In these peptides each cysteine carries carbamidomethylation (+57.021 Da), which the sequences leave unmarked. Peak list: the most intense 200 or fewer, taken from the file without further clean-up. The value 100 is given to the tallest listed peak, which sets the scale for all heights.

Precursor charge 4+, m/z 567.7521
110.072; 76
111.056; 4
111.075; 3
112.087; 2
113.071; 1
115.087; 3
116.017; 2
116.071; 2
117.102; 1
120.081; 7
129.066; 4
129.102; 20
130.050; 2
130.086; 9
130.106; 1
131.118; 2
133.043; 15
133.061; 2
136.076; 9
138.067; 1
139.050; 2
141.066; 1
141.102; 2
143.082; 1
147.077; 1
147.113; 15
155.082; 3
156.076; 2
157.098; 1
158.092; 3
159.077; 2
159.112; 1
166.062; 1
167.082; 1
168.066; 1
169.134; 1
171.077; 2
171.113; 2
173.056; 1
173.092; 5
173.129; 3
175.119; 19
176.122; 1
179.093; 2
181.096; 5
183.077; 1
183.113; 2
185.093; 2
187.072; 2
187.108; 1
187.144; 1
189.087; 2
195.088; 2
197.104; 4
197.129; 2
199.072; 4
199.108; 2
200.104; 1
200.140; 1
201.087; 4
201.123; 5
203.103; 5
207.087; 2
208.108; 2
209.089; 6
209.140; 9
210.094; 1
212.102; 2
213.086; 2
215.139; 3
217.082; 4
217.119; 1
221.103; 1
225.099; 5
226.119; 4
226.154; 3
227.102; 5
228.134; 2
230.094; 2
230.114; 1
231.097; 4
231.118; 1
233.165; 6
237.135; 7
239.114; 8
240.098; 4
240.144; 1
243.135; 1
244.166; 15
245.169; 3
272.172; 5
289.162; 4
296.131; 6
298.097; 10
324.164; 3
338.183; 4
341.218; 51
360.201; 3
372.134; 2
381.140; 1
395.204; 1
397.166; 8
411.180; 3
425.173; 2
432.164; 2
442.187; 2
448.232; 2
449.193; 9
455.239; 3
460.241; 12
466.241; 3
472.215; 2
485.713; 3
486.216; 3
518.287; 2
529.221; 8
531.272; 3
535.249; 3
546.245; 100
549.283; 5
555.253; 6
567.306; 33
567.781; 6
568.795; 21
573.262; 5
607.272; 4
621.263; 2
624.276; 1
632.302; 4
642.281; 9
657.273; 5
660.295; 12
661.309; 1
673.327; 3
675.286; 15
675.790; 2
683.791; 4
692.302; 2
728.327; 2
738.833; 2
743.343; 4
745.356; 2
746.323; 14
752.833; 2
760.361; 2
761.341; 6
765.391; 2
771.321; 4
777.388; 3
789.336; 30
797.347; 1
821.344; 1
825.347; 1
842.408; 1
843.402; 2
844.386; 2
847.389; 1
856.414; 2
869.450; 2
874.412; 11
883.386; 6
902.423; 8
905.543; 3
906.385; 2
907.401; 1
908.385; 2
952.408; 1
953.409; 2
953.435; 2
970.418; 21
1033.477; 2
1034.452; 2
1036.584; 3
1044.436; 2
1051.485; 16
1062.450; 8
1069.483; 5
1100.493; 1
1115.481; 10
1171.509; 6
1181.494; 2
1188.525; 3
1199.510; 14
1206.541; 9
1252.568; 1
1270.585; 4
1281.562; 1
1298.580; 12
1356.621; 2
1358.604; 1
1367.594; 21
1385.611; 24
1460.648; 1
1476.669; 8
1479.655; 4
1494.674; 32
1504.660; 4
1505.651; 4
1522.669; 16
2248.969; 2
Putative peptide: EREGTSELCHVSHAEPCNR (0.99)
Modified residues: only the fixed ones
Precursor error: -0.6 ppm
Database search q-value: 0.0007
Neutral mass: 2266.979 Da
Stretches of unproven order: E1-G4
Labelled peaks: 110.07 -> Imm-H, 111.08 -> Imm-H 13C, 112.09 -> Imm-R-NH3, 133.04 -> Imm-C(cam), 141.07 -> int GT-H2O, 158.09 -> y1-NH3, 159.08 -> int GT, 159.11 -> int VS-CO, 171.08 -> int TS-H2O, 173.09 -> int AE-CO, 175.12 -> y1, 176.12 -> y1 13C, 183.08 -> int AE-H2O, 187.07 -> int EG, 187.11 -> int VS, 189.09 -> int TS, 199.07 -> int SE-H2O, 199.11 -> int EP-CO, 201.09 -> int AE, 209.14 -> int HV-CO, 215.14 -> int EL-CO, 217.08 -> int SE, 225.10 -> y3++, 227.10 -> int EP, 237.14 -> int HV, 243.14 -> int EL, 289.16 -> y2, 298.10 -> int CH, 324.16 -> int HVS, 372.13 -> int PCN, 395.20 -> int VSHA, 397.17 -> int CHV, 411.18 -> int LCH, 432.16 -> y3-NH3, 449.19 -> y3, 472.22 -> b4, 485.71 -> y8++, 486.22 -> y8++ 13C, 529.22 -> y4-NH3, 535.25 -> y9++, 546.25 -> y4, 555.25 -> b5-H2O, 573.26 -> b5, 607.27 -> b16+++, 632.30 -> a6, 642.28 -> b6-H2O, 657.27 -> y5-H2O, 660.30 -> b6, 675.29 -> y5, 683.79 -> y11++, 746.32 -> y6, 752.83 -> b13-H2O++, 761.34 -> a7, 771.32 -> b7-H2O, 789.34 -> b7, 883.39 -> y7, 902.42 -> b8, 952.41 -> y8-H2O, 970.42 -> y8, 1034.45 -> a9, 1044.44 -> b9-H2O, 1062.45 -> b9, 1069.48 -> y9, 1171.51 -> a10, 1181.49 -> b10-H2O, 1188.53 -> y10-H2O, 1199.51 -> b10, 1206.54 -> y10, 1270.59 -> a11, 1281.56 -> b11-NH3, 1298.58 -> b11, 1367.59 -> b12-H2O, 1385.61 -> b12, 1479.66 -> y12, 1494.67 -> a13, 1504.66 -> b13-H2O, 1505.65 -> b13-NH3, 1522.67 -> b13

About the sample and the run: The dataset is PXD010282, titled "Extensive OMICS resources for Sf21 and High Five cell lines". The study covers Spodoptera frugiperda and Trichoplusia ni. Digest: trypsin. Peaks come from MaxQuant's processed lists, in which most multiply charged fragments are given as 1+.